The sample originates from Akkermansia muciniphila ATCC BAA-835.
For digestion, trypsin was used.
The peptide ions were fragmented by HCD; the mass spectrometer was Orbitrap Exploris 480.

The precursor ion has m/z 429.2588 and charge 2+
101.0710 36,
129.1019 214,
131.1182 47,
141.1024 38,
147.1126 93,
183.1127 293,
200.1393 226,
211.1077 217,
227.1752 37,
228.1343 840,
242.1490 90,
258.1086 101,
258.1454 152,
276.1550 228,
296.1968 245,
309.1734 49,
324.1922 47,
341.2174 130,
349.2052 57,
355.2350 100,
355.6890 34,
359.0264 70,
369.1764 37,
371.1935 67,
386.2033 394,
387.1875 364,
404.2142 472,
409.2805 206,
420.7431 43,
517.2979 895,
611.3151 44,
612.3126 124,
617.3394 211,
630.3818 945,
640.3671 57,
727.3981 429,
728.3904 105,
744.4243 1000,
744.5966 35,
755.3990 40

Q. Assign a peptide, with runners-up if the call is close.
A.
1. LNIIQEK (0.99)

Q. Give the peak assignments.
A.
101.0710  immonium Q
129.1019  y1-H2O
147.1126  y1
200.1393  a2
211.1077  b2-NH3
227.1752  int(II)
228.1343  b2
242.1490  int(IQ)
258.1086  int(QE)
258.1454  y2-H2O
276.1550  y2
324.1922  b3-NH3
341.2174  b3
355.2350  int(IIQ)
371.1935  int(IQE)
386.2033  y3-H2O
387.1875  y3-NH3
404.2142  y3
420.7431  parent-NH3++
517.2979  y4
630.3818  y5
727.3981  y6-NH3
744.4243  y6

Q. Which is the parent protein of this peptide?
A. GGGtGRT protein (Amuc_1903, B2UNK1), residues 184 to 190.